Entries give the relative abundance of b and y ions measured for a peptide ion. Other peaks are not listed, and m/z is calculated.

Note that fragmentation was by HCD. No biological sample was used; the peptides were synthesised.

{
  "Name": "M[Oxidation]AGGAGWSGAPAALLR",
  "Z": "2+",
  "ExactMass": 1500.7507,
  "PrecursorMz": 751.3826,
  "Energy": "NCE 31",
  "mz_array": [175.119,219.080,276.101,288.203,333.123,401.287,404.160,461.181,640.414,647.261,711.451,768.473,855.505,1041.584,1098.605,1169.643,1226.664,1283.686],
  "intensity_array": [0.30,0.18,0.07,0.05,0.11,0.06,0.10,0.05,0.38,0.05,0.09,0.44,1.00,0.25,0.64,0.10,0.17,0.25],
  "ion": ["y1","b2","b3","y2","b4","y3","b5","b6","y6","b7","y7","y8","y9","y10","y11","y12","y13","y14"]
}

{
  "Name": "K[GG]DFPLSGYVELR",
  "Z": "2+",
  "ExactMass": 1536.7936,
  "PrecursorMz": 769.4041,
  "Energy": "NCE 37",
  "mz_array": [175.119,288.203,358.172,417.246,505.241,516.314,590.822,679.377,736.399,823.431,936.515,1033.568,1180.636,1295.663],
  "intensity_array": [0.18,0.19,0.13,0.06,0.16,0.06,0.03,0.05,0.18,0.32,0.18,1.00,0.36,0.14],
  "ion": ["y1","y2","b2","y3","b3","y4","y10²⁺","y5","y6","y7","y8","y9","y10","y11"]
}

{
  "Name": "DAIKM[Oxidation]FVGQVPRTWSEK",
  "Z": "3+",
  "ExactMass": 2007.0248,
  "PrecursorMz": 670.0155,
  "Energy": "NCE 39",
  "mz_array": [147.113,187.071,276.155,300.155,363.187,452.238,575.286,594.312,643.846,650.314,717.380,722.354,730.390,790.898,806.416,821.423,903.468,1002.537,1130.595,1187.617,1286.685,1433.754],
  "intensity_array": [1.00,0.54,0.14,0.18,0.16,0.07,0.09,0.22,0.15,0.09,0.18,0.15,0.07,0.13,0.08,0.07,0.90,0.24,0.09,0.54,0.21,0.07],
  "ion": ["y1","b2","y2","b3","y3","y7²⁺","b5","y10²⁺","y11²⁺","y5","y12²⁺","b6","b13²⁺","y13²⁺","y6","b7","y7","y8","y9","y10","y11","y12"]
}

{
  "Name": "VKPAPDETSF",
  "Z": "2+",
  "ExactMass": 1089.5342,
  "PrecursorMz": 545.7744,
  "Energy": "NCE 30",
  "mz_array": [166.086,228.171,253.118,354.166,369.195,396.261,419.719,608.340,695.288,737.383,766.325,838.430,863.378,925.463,991.473],
  "intensity_array": [1.00,0.53,0.70,0.07,0.03,0.06,0.05,0.06,0.51,0.14,0.06,0.27,0.73,0.31,0.07],
  "ion": ["y1","b2","y2","y3","b7²⁺","b4","b8²⁺","b6","y6","b7","y7","b8","y8","b9","y9"]
}

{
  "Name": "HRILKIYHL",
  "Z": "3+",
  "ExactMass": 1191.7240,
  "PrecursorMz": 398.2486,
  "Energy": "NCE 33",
  "mz_array": [132.102,147.587,204.129,260.671,269.161,294.167,324.719,381.261,393.747,407.251,432.224,450.289,462.793,520.335,528.340,531.322,545.308,648.430,673.403,761.514,924.578],
  "intensity_array": [0.44,0.29,0.16,0.09,1.00,0.62,0.33,0.17,0.07,0.29,0.39,0.03,0.23,0.37,0.05,0.39,0.17,0.48,0.08,0.13,0.14],
  "ion": ["y1","b2²⁺","b3²⁺","b4²⁺","y2","b2","b5²⁺","b6²⁺","y6²⁺","b3","y3","y7²⁺","b7²⁺","b4","y8²⁺","b8²⁺","y4","b5","y5","b6","b7"]
}

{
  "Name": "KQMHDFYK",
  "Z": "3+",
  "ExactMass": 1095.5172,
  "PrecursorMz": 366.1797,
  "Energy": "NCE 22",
  "mz_array": [147.113,263.134,320.647,355.169,388.201,394.181,420.689,457.245,475.713,484.718,572.271,640.287,709.330,787.356],
  "intensity_array": [0.86,0.31,0.31,0.52,0.05,0.24,0.38,0.48,1.00,0.48,0.95,0.19,0.26,0.10],
  "ion": ["y1","b4²⁺","b5²⁺","y5²⁺","b3","b6²⁺","y6²⁺","y3","b7²⁺","y7²⁺","y4","b5","y5","b6"]
}

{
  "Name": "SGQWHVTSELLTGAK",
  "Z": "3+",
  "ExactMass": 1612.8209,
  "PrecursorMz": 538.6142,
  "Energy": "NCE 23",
  "mz_array": [145.061,147.113,245.155,273.119,275.171,298.632,301.697,348.167,376.219,398.690,409.735,442.206,460.258,489.303,506.728,563.270,578.322,596.258,602.387,619.812,670.336,671.362,695.326,731.430,735.391,763.902,796.374,818.462,883.406,919.509,1012.448,1018.578,1125.532],
  "intensity_array": [0.25,0.08,0.05,0.10,0.14,0.05,0.10,0.10,0.42,0.29,0.15,0.05,0.05,0.64,0.32,0.25,0.27,0.08,0.44,0.12,0.10,1.00,0.08,0.22,0.44,0.56,0.15,0.59,0.05,0.17,0.29,0.07,0.12],
  "ion": ["b2","y1","y5²⁺","b3","y3","b5²⁺","y6²⁺","b6²⁺","y4","b7²⁺","y8²⁺","b8²⁺","y9²⁺","y5","b9²⁺","b10²⁺","y11²⁺","b5","y6","b11²⁺","b12²⁺","y12²⁺","b6","y7","y13²⁺","y14²⁺","b7","y8","b8","y9","b9","y10","b10"]
}